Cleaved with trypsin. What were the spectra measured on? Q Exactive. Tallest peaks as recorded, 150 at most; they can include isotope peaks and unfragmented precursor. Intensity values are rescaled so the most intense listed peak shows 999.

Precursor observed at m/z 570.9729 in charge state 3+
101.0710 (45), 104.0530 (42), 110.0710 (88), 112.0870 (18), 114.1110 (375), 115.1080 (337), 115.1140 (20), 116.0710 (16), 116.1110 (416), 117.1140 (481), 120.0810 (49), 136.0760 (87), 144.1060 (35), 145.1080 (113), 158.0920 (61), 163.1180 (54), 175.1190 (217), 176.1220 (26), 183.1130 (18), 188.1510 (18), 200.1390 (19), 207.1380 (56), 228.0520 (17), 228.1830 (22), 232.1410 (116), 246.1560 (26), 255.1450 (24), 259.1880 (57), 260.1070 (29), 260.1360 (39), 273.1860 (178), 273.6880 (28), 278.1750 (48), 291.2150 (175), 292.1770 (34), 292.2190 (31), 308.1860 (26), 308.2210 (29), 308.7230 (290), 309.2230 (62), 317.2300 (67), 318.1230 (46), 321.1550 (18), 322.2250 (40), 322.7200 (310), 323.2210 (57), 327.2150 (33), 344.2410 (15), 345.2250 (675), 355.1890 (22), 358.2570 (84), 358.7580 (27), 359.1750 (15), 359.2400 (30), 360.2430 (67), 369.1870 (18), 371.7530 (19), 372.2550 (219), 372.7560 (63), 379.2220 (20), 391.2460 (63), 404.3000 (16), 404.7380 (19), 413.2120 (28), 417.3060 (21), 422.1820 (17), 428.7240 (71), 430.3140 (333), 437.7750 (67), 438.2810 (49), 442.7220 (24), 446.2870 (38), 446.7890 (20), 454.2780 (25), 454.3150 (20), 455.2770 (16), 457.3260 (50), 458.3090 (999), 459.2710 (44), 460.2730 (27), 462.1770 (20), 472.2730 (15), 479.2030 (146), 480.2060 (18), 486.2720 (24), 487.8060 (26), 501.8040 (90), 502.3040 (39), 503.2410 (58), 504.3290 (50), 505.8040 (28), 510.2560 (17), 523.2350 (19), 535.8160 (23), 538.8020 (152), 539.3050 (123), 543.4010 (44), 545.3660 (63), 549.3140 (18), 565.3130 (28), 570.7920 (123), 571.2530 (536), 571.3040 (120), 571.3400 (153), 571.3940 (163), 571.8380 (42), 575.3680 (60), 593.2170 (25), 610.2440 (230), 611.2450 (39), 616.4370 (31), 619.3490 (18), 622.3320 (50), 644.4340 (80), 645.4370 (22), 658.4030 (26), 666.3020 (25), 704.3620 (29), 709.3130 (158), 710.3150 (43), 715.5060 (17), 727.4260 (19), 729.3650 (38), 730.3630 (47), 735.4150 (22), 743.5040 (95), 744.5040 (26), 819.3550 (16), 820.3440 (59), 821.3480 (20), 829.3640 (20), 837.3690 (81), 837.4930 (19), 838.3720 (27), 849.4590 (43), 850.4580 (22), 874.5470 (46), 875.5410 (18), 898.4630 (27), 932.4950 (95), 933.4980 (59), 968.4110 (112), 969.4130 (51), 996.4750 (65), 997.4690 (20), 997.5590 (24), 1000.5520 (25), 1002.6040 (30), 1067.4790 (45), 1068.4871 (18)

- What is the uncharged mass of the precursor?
  1709.897 Da [(m/z − 1.00728) × 3].

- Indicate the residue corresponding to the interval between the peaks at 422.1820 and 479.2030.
  With a residue mass of 57.0215, glycine (G) matches the gap of 57.0210.

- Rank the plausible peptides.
  (+144.10)-K(+144.10)QVVMQVMGSC(+57.02)R
Confidence: confident, 99%
Alternative assignments: none found

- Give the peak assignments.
  101.0710 -> imm Q | 104.0530 -> imm M | 112.0870 -> imm R-NH3 | 114.1110 -> reporter ion | 115.1080 -> reporter ion | 115.1140 -> reporter ion | 116.1110 -> reporter ion | 117.1140 -> reporter ion | 145.1080 -> tag ion | 158.0920 -> y1-NH3+ | 175.1190 -> y1+ | 176.1220 -> y1+ iso1 | 273.1860 -> b2++ | 273.6880 -> b2++ iso1 | 318.1230 -> y2-NH3+ | 322.7200 -> b3++ | 323.2210 -> b3++ iso1 | 359.1750 -> int VMQ | 372.2550 -> b4++ | 372.7560 -> b4++ iso1 | 417.3060 -> b1+ | 422.1820 -> y3+ | 437.7750 -> b5++ | 438.2810 -> b5++ iso1 | 462.1770 -> y4-NH3+ | 479.2030 -> y4+ | 480.2060 -> y4+ iso1 | 501.8040 -> b6++ | 502.3040 -> b6++ iso1 | 545.3660 -> b2+ | 593.2170 -> y5-NH3+ | 610.2440 -> y5+ | 611.2450 -> y5+ iso1 | 616.4370 -> a3+ | 644.4340 -> b3+ | 645.4370 -> b3+ iso1 | 709.3130 -> y6+ | 710.3150 -> y6+ iso1 | 715.5060 -> a4+ | 743.5040 -> b4+ | 744.5040 -> b4+ iso1 | 819.3550 -> y7-H2O+ | 820.3440 -> y7-NH3+ | 821.3480 -> y7-NH3+ iso1 | 837.3690 -> y7+ | 838.3720 -> y7+ iso1 | 874.5470 -> b5+ | 968.4110 -> y8+ | 969.4130 -> y8+ iso1 | 1002.6040 -> b6+ | 1067.4790 -> y9+ | 1068.4871 -> y9+ iso1

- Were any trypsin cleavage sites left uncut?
  The chain stayed uncut after K1, which makes 1.

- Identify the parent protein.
  Cilia- and flagella-associated protein 184 (Cfap184, Q9CR92), residues 364 to 375; number of other genes with the same peptide: 1.